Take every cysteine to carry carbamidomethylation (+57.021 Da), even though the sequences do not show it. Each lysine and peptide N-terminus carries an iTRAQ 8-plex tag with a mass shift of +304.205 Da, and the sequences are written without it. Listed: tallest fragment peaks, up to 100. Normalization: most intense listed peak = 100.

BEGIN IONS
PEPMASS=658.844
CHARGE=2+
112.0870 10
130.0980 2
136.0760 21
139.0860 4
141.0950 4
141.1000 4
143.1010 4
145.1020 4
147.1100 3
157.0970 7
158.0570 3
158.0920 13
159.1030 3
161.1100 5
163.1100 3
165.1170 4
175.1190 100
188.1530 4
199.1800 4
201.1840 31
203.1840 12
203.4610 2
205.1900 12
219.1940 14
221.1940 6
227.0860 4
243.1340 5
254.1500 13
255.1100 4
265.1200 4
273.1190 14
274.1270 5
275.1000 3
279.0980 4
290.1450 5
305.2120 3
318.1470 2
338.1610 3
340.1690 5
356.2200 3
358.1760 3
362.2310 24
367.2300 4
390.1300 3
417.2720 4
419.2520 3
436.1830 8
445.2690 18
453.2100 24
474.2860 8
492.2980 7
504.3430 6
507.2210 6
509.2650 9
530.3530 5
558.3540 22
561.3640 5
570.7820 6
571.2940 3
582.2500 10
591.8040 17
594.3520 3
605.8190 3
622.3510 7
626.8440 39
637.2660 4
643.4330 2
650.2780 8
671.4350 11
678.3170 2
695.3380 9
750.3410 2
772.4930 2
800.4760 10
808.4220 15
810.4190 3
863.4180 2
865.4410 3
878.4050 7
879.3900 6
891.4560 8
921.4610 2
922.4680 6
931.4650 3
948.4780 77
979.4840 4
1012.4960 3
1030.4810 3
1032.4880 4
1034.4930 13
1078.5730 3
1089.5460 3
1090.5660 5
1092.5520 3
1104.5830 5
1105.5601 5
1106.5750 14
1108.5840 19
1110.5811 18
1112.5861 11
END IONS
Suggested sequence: GM(ox)LIEYDR
Confidence: near certain
Molecular formula: C50[13C]7H93N14[15N]O18S | Intensity explained: 44% | Precursor neutral mass: 1315.673 Da | Order taken from the database: none
Fragment ions:
y1: 175.1190
y2: 290.1450
y3: 453.2100
y4: 582.2500
y5: 695.3380
y6: 808.4220
b1: 362.2310
b2: 509.2650
b3: 622.3510
y1-17: 158.0920
y2-17: 273.1190
y3-17: 436.1830
y5-17: 678.3170
y7-64: 891.4560
b2-64: 445.2690
b3-64: 558.3540
b4-64: 671.4350
b5-64: 800.4760
b7-64: 1078.5730
a3: 594.3520
parent-64^2: 626.8440
internal LIE: 356.2200
imm(R-17): 112.0870
imm(Y): 136.0760
whole tag: 305.2120

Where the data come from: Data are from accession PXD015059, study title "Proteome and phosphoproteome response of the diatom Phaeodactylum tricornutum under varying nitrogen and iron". The specimen is from Phaeodactylum tricornutum. Experimental condition: material: cells. Proteolysis was carried out with trypsin. Instrument: LTQ Orbitrap Velos.